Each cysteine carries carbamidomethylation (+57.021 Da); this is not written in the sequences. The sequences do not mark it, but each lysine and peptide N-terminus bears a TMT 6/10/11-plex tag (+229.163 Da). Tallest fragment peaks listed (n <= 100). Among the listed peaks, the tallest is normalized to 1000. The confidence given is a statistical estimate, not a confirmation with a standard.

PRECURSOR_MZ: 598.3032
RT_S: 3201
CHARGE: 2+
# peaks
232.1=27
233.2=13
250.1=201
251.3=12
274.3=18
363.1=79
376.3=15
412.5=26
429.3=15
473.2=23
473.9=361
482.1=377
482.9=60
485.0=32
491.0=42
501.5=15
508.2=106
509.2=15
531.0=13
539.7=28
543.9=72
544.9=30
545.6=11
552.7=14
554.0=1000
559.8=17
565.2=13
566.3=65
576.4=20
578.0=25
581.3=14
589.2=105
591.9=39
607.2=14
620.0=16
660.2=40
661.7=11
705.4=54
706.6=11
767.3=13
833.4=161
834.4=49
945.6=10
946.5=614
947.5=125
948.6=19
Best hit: AQFEQLCA (0.99)
PTMs: only the fixed ones
Elemental formula: C49[13C]4H83N12[15N]O16S
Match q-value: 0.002
Measured neutral mass: 1194.592 Da
Specificity: one end was not made by the enzyme
Residues whose order the peaks leave open: A1-F3, C7-A8
Matched peaks: 232.1 [y2-H2O], 250.1 [y2], 363.1 [y3], 473.2 [y4-H2O], 491.0 [y4], 576.4 [b3], 589.2 [precursor-H2O^2+], 705.4 [b4], 833.4 [b5], 834.4 [b5 13C], 946.5 [b6], 947.5 [b6 13C]

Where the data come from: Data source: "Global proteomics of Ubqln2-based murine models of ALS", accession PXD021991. Species listed for the study: Homo sapiens and Mus musculus. The sample: material: hippocampus; tmt channels: Ubqln2 knockout and wild type littermates mixed; method: TMT10-plex SPS-MS3, Orbitrap Fusion; fraction: 1. Digestion of the proteins employed trypsin. For these spectra the fragmentation method was CID. Fragment m/z values are accurate only to about 0.5.